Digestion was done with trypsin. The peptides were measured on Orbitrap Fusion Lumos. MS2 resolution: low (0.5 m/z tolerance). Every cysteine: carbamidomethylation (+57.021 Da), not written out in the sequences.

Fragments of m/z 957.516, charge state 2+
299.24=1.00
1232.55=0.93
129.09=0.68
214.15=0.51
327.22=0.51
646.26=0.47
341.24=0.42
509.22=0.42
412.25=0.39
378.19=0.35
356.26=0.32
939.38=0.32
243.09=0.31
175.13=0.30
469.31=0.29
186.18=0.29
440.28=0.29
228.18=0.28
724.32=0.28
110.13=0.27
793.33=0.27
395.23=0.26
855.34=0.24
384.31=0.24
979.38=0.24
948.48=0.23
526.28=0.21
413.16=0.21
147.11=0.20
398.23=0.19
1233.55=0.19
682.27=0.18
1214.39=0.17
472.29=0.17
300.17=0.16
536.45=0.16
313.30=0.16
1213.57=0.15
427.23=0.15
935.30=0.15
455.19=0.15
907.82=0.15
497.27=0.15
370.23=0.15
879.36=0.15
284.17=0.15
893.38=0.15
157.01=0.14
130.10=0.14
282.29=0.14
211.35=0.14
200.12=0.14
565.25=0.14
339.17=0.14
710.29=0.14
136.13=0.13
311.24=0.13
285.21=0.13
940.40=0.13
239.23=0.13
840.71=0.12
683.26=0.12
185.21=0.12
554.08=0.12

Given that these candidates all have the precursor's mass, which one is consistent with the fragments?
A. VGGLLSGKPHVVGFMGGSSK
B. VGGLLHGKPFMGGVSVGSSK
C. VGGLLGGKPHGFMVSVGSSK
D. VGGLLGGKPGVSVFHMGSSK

D
Series b and y, matched ions: 9 for A, 10 for B, 13 for C and 18 for D.

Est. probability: 0.99
Assignments:
  299.24 a4
  1232.55 y12
  129.09 a2
  214.15 b3
  327.22 b4
  646.26 y6
  509.22 y5
  412.25 a5
  378.19 y4
  469.31 a6
  186.18 a3
  440.28 b5
  110.13 H immonium
  793.33 y7
  979.38 y9
  948.48 p-H2O++
  526.28 a7
  147.11 y1
  1233.55 y12 iso1
  682.27 b8
  497.27 b6
  157.01 b2